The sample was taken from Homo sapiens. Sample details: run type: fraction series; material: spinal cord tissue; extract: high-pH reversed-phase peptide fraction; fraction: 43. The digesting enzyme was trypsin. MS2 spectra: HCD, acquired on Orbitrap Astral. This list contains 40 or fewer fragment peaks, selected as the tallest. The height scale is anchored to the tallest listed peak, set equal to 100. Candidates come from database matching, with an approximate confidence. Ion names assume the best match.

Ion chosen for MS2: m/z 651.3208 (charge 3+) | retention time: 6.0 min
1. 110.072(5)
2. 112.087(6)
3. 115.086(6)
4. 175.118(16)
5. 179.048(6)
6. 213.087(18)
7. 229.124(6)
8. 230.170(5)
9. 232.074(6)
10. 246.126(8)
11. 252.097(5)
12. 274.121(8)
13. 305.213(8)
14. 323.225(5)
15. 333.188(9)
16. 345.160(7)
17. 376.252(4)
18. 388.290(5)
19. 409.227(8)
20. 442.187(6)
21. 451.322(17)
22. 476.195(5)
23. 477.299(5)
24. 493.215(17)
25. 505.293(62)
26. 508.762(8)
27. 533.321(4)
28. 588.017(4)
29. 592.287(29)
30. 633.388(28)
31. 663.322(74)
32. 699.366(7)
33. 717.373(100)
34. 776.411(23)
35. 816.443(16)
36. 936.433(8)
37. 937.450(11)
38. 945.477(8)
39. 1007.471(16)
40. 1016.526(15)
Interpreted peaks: 175.118 y1 +R; 333.188 y3 +SA; 493.215 y4 +C(cam); 592.287 y5 +V; 663.322 y6 +A; 776.411 y7 +I; 936.433 y8 +C(cam); 1007.471 y9 +A; 376.252 b1 +(tmtpro)-A; 505.293 b2 +E; 717.373 b4 +PD; 816.443 b5 +V; 945.477 b6 +E; 1016.526 b7 +A; 476.195 y4-NH3; 699.366 b4-H2O; 477.299 a2; 213.087 internal-PD; 232.074 internal-AC(cam); 246.126 internal-C(cam)I-CO; 274.121 internal-C(cam)I; 345.160 internal-AC(cam)I; 112.087 immonium R-NH3; 305.213 intact tag
Match: (tmtpro)-AEPDVEAC(cam)IAVC(cam)SAR (high)
Calculated monoisotopic mass: 1950.9464 Da
Mass error: -3.0 ppm
Matched intensity: 79%
Cleavages seen: 12 of 14
Species: Homo sapiens